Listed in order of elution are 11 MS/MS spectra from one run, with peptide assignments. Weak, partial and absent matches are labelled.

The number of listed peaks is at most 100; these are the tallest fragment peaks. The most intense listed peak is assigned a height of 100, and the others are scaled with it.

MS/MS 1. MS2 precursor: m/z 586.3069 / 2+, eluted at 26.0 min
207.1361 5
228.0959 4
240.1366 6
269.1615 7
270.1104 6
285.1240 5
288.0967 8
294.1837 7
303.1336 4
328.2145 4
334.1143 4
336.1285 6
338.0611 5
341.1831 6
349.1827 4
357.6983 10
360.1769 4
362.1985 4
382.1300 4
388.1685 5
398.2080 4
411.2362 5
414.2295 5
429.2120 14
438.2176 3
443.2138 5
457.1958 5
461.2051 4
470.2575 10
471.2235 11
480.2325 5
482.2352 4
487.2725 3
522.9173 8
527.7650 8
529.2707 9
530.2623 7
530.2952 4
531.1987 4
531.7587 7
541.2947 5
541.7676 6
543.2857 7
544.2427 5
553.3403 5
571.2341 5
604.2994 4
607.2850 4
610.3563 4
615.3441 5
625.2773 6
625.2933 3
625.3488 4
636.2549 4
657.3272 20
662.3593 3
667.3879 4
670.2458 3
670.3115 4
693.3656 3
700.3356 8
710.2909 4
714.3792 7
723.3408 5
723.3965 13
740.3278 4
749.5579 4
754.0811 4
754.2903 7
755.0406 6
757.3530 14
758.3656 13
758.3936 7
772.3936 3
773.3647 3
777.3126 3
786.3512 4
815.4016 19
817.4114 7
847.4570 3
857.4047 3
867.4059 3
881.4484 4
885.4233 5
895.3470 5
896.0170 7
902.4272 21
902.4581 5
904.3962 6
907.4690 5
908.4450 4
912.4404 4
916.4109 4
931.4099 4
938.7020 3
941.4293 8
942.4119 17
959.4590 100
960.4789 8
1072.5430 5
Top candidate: VIGSGTNLD(-18.01)SAR
Probability: 0.55
Other candidates: VIGSGTNLDS(-18.01)AR 0.30; another sequence or form 0.15
Measured neutral mass: 1170.599 Da
Ion assignments (best match): 543.2857 (y5) | 657.3272 (y6) | 758.3656 (y7) | 815.4016 (y8) | 902.4272 (y9) | 959.4590 (y10) | 480.2325 (y10(2+)) | 1072.5430 (y11) | 414.2295 (b5) | 885.4233 (y9-NH3) | 443.2138 (y9-NH3(2+)) | 941.4293 (y10-H2O) | 942.4119 (y10-NH3) | 471.2235 (y10-H2O(2+)) | 527.7650 (y11-H2O(2+)) | 908.4450 (b10-H2O)

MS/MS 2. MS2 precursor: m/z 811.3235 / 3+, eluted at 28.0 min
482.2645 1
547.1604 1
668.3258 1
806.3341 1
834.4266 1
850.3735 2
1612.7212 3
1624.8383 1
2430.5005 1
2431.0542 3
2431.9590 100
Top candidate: C(+39.99)C(+57.02)KDDASPDC(+57.02)YDKGATEISEK
Probability: 0.40
Other candidates: another sequence or form 0.60
Measured neutral mass: 2430.949 Da
Ion assignments: 834.4266 (y8) | 1612.7212 (y14) | 850.3735 (y15(2+)) | 547.1604 (b4) | 2431.9590 (precursor)

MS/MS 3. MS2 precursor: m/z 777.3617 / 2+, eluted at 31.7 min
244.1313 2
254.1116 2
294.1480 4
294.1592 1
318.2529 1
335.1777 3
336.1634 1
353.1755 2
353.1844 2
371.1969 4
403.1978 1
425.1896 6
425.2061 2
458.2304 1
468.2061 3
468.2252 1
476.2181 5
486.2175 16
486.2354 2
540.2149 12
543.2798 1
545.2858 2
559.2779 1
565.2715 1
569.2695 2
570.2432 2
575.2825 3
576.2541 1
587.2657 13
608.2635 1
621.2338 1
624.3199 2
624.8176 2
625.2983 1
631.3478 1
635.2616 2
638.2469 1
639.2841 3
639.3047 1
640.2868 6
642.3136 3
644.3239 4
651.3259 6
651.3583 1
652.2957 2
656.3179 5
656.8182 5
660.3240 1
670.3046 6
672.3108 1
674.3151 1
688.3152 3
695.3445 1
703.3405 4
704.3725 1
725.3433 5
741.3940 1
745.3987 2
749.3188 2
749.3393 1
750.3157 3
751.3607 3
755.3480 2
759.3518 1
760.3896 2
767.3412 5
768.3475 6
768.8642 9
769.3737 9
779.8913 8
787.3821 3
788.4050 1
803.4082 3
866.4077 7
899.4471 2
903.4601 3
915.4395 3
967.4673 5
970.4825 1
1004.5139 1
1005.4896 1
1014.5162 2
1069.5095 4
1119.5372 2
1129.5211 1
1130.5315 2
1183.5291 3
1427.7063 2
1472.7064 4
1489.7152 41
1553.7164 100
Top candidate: no peptide assigned
Measured neutral mass: 1552.709 Da

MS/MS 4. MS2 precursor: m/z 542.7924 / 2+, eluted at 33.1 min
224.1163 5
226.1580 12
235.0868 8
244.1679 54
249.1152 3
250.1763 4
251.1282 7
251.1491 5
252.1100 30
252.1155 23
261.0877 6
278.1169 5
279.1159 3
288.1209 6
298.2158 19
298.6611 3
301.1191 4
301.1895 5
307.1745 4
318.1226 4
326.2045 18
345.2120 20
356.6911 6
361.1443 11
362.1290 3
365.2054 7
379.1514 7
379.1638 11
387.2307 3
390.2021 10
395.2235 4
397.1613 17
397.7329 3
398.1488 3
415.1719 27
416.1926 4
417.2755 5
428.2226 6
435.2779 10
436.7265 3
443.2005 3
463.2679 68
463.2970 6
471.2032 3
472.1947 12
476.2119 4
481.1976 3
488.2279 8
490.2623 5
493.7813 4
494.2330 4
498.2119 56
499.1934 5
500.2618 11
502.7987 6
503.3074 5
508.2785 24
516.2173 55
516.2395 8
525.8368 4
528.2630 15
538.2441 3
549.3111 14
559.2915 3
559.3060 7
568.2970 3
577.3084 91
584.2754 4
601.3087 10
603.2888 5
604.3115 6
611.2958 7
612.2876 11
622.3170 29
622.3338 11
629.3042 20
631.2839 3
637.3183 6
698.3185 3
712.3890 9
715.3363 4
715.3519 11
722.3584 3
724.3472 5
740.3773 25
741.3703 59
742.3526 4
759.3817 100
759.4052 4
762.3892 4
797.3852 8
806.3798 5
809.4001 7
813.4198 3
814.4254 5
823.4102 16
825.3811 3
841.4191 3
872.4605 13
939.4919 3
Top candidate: (+27.99)-AIIHNYTPK
Probability: 0.90
Elemental formula: C50H77N13O14
Intensity explained: 58%
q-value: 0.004
Measured neutral mass: 1083.570 Da
Order taken from the database: A1-I2, P8-K9
Ion assignments: 244.1679 (y2) | 345.2120 (y3) | 508.2785 (y4) | 622.3170 (y5) | 759.3817 (y6) | 872.4605 (y7) | 436.7265 (y7(2+)) | 326.2045 (b3) | 463.2679 (b4) | 577.3084 (b5) | 740.3773 (b6) | 841.4191 (b7) | 490.2623 (y4-H2O) | 604.3115 (y5-H2O) | 741.3703 (y6-H2O) | 742.3526 (y6-NH3) | 428.2226 (y7-NH3(2+)) | 559.2915 (b5-H2O) | 722.3584 (b6-H2O) | 823.4102 (b7-H2O) | 298.2158 (a3) | 549.3111 (a5) | 813.4198 (a7) | 251.1491 (internal IH) | 252.1100 (internal HN) | 379.1638 (internal NYT) | 415.1719 (internal HNY) | 476.2119 (internal NYTP) | 516.2173 (internal HNYT)

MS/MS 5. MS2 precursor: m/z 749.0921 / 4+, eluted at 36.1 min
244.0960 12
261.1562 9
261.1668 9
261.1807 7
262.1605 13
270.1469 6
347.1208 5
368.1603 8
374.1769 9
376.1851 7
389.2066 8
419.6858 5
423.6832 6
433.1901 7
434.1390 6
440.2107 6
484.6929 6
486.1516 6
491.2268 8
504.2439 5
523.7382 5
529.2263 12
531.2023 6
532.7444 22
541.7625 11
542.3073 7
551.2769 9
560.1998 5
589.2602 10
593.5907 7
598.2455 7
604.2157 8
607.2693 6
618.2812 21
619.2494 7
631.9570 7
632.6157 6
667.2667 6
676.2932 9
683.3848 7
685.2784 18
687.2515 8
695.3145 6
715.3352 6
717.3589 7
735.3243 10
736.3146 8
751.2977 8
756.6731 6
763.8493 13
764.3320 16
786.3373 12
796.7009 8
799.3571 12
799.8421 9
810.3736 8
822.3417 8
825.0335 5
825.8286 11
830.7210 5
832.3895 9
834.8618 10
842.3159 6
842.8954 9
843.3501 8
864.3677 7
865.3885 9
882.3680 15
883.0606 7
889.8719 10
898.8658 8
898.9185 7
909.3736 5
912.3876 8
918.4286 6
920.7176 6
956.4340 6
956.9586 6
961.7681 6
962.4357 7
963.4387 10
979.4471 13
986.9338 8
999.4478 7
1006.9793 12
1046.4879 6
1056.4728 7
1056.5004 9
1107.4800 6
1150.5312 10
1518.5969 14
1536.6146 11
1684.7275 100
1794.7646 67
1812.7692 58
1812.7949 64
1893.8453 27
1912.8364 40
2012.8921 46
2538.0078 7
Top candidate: unknown
Measured neutral mass: 2992.339 Da

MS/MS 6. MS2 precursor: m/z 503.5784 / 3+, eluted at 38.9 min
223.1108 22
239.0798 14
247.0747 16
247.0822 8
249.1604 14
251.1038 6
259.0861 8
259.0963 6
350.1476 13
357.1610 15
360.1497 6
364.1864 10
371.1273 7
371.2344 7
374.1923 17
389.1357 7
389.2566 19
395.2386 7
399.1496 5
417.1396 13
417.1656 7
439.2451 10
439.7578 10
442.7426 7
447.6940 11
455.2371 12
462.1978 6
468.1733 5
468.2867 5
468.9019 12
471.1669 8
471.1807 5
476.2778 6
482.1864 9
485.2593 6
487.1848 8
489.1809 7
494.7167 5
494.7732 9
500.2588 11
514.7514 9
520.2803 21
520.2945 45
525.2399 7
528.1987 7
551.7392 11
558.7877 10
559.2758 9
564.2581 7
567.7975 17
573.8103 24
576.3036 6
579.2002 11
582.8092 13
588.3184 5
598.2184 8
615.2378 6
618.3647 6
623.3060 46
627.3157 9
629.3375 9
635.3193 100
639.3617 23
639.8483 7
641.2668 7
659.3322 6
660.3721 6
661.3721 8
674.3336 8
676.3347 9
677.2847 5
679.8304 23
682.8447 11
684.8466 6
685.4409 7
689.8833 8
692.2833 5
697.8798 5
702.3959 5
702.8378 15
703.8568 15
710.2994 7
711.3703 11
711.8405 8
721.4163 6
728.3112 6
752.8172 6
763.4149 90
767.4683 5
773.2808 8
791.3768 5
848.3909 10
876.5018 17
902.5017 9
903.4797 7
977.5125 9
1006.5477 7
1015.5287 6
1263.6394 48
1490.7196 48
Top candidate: SGTEEELKDM(+15.99)IAR(+14.02)
Probability: 0.60
Other candidates: SGTEEELKD(+14.02)M(+15.99)IAR 0.25; another sequence or form 0.15
Measured neutral mass: 1507.713 Da
Ion assignments (best match): 520.2945 (y4) | 635.3193 (y5) | 763.4149 (y6) | 876.5018 (y7) | 567.7975 (y9(2+)) | 1263.6394 (y10) | 682.8447 (y11(2+)) | 558.7877 (y9-H2O(2+)) | 674.3336 (y11-NH3(2+)) | 702.8378 (y12-NH3(2+)) | 728.3112 (b7-H2O) | 417.1656 (internal GTEE)

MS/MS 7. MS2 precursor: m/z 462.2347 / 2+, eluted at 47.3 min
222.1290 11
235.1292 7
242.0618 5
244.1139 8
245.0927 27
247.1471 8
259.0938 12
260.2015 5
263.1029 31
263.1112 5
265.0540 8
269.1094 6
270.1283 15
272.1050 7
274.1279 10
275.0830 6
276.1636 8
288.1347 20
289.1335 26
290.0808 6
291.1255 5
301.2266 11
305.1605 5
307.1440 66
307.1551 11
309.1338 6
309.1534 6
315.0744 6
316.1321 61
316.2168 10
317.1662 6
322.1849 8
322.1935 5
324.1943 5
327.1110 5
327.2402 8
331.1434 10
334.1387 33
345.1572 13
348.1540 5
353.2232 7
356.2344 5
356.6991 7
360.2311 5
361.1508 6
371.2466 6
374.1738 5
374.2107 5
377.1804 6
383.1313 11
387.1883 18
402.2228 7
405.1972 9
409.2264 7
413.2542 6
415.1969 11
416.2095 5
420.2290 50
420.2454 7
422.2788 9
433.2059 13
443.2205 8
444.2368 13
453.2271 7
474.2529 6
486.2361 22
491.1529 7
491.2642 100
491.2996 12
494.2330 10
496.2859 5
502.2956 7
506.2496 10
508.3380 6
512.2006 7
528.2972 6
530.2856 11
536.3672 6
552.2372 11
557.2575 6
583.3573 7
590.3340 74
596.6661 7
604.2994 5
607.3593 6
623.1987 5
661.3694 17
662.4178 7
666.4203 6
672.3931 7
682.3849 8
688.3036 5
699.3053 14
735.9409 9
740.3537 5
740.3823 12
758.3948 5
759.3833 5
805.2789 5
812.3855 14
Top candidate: (+27.99)-FSAVALC(+57.02)K
Probability: 0.75
Other candidates: FS(+27.99)AVALC(+57.02)K 0.15
Measured neutral mass: 922.455 Da
Ion assignments (best match): 307.1440 (y2) | 420.2290 (y3) | 491.2642 (y4) | 590.3340 (y5) | 661.3694 (y6) | 263.1029 (b2) | 334.1387 (b3) | 433.2059 (b4) | 289.1335 (y2-H2O) | 245.0927 (b2-H2O) | 316.1321 (b3-H2O) | 415.1969 (b4-H2O) | 486.2361 (b5-H2O) | 453.2271 (precursor-H2O(2+)) | 345.1572 (internal ALC(+57.02))

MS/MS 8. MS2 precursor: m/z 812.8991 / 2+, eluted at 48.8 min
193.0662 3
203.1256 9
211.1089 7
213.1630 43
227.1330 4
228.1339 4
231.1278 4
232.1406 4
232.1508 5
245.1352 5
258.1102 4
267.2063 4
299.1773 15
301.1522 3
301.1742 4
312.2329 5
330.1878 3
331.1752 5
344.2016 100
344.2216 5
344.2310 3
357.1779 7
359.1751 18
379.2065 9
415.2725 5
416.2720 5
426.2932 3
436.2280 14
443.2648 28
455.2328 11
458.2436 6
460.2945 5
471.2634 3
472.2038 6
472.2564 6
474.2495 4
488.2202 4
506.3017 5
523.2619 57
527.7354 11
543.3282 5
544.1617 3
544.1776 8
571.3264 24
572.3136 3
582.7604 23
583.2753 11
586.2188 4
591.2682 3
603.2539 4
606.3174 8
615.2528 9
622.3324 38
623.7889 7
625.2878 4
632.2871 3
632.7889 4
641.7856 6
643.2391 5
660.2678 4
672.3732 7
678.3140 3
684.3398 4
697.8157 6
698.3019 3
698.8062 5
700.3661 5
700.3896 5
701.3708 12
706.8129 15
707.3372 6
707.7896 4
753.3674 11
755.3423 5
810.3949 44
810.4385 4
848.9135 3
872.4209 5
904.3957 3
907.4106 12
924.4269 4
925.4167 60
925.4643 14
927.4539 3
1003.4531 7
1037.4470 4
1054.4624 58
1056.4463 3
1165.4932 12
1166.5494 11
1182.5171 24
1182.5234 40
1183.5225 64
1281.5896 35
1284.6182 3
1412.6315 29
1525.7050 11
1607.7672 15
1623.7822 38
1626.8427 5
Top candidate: VLMQQ(+0.98)DDGLVSGFGR via the M+2 peak
Probability: 0.55
Other candidates: VLMQQDDGLVSGFGR via the M+3 peak 0.30; VLMQ(+0.98)QDDGLVSGFGR via the M+2 peak 0.05
Measured neutral mass: 1623.784 Da (M+2 peak)
Ion assignments (best match): 232.1406 (y2) | 379.2065 (y3) | 436.2280 (y4) | 523.2619 (y5) | 622.3324 (y6) | 213.1630 (b2) | 344.2016 (b3) | 472.2564 (b4) | 753.3674 (y14-H2O(2+)) | 455.2328 (b4-NH3)

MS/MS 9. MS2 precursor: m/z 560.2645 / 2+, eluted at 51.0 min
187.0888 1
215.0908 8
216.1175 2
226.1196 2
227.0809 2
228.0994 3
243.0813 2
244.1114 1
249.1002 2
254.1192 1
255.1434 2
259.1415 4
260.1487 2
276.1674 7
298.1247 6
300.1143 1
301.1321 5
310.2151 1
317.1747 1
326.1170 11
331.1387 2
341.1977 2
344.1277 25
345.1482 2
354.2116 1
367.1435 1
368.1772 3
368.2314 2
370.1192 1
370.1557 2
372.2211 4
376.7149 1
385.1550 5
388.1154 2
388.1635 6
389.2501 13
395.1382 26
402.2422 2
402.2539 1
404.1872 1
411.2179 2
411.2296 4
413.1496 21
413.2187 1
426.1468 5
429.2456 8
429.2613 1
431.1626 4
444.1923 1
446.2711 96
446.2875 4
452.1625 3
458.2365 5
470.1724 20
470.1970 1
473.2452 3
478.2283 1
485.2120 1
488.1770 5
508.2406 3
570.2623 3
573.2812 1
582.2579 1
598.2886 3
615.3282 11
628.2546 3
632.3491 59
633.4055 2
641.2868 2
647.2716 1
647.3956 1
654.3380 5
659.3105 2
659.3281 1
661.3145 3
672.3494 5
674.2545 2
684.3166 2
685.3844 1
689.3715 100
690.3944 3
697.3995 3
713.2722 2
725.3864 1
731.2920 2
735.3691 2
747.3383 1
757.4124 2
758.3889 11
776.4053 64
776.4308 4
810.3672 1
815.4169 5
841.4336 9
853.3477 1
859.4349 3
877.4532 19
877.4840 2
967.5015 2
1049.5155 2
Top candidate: C(+39.99)VTSGWGLTR
Probability: 0.75
Other candidates: another sequence or form 0.25
Measured neutral mass: 1118.514 Da
Ion assignments: 276.1674 (y2) | 389.2501 (y3) | 446.2711 (y4) | 632.3491 (y5) | 689.3715 (y6) | 776.4053 (y7) | 877.4532 (y8) | 243.0813 (b2) | 344.1277 (b3) | 431.1626 (b4) | 488.1770 (b5) | 674.2545 (b6) | 731.2920 (b7) | 259.1415 (y2-NH3) | 372.2211 (y3-NH3) | 429.2456 (y4-NH3) | 615.3282 (y5-NH3) | 672.3494 (y6-NH3) | 758.3889 (y7-H2O) | 859.4349 (y8-H2O) | 326.1170 (b3-H2O) | 413.1496 (b4-H2O) | 470.1724 (b5-H2O) | 713.2722 (b7-H2O) | 301.1321 (internal GWG) | 331.1387 (internal SGW) | 388.1635 (internal SGWG) | 458.2365 (internal WGLT)

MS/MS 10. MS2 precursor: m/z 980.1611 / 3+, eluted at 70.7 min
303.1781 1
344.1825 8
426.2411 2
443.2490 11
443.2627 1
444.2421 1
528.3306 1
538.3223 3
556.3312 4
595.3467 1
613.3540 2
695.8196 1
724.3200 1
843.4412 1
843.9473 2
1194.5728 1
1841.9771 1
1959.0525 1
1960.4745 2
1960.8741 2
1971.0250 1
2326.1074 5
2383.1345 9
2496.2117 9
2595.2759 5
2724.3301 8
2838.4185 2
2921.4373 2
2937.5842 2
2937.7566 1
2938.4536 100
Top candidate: TIEVIGGTELHDATIHGVEMLYAAQRN
Probability: 0.60
Other candidates: another sequence or form 0.40
Measured neutral mass: 2937.461 Da
Ion assignments: 1194.5728 (y10) | 2326.1074 (y21) | 2383.1345 (y22) | 2496.2117 (y23) | 2595.2759 (y24) | 2724.3301 (y25) | 344.1825 (b3) | 443.2490 (b4) | 556.3312 (b5) | 613.3540 (b6) | 538.3223 (b5-H2O) | 595.3467 (b6-H2O) | 2938.4536 (precursor)

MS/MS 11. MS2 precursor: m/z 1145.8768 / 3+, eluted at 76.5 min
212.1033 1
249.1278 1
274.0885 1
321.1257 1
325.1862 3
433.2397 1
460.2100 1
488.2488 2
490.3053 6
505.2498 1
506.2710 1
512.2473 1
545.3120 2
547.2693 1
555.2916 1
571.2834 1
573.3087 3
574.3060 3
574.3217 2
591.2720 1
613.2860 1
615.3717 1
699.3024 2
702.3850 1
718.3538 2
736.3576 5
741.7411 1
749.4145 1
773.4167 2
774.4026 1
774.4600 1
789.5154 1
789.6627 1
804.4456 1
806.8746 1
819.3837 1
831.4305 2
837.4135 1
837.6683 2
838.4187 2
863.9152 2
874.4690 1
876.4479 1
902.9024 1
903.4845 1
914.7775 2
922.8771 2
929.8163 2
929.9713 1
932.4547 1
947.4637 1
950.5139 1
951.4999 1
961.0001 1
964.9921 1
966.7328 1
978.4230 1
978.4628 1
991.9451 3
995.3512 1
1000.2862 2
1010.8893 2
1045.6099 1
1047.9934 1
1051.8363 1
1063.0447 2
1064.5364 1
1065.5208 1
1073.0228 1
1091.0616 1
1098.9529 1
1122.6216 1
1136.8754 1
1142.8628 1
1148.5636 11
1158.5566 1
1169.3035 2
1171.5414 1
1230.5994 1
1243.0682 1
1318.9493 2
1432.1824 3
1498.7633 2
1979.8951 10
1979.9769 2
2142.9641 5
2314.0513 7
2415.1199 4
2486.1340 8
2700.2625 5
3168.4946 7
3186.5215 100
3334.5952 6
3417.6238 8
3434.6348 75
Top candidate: no reliable match
Measured neutral mass: 3434.609 Da

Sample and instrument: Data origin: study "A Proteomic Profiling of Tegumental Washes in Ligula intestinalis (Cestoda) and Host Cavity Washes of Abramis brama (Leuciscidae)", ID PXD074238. The study characterises the host–parasite interface between Ligula intestinalis plerocercoids and their fish host, the common bream. Proteomes of tegumental washes from the parasite surface and of body cavity washes from infected and uninfected bream were compared, with each sample run in duplicate. Proteins were proteolysed with trypsin. Acquisition was done on timsTOF Pro.